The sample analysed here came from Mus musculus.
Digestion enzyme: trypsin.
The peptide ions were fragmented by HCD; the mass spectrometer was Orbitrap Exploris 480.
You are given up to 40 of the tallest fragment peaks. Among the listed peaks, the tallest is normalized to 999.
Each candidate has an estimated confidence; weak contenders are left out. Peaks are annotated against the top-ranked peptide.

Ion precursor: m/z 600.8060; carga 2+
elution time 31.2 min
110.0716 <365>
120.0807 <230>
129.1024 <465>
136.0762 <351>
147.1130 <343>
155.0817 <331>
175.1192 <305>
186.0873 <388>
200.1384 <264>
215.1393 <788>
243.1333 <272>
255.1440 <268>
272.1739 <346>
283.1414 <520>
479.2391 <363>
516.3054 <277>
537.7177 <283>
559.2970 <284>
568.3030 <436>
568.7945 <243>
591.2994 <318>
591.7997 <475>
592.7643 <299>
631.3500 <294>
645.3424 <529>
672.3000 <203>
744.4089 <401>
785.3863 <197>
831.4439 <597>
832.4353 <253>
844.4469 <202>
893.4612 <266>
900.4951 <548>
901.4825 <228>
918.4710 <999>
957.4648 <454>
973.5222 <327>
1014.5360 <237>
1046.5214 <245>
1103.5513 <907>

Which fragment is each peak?
175.1192 y1 +R, 272.1739 y2 +P, 516.3054 y4 +ML, 645.3424 y5 +E, 744.4089 y6 +V, 831.4439 y7 +S, 918.4710 y8 +S, 1046.5214 y9 +Q, 1103.5513 y10 +G, 155.0817 b2 +PG, 283.1414 b3 +Q, 255.1440 a3, 591.7997 precursor-H2O^2, 186.0873 GQ internal

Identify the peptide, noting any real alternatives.
PGQSSVEMLPR
Confidence: 99%

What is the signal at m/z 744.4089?
Ion: y6. m/z: 744.4089. Corresponds to the last 6 residues (VEMLPR), charge 1+.

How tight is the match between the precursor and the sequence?
m/z (calc) = 600.8057; error = +0.5 ppm.

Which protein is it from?
Protocadherin gamma-C3 (Pcdhgc3, Q91XX1), residues 572 to 582.

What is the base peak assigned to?
Ion y8 is the peak at m/z 918.4710: the last 8 residues (SSVEMLPR), charge 1+.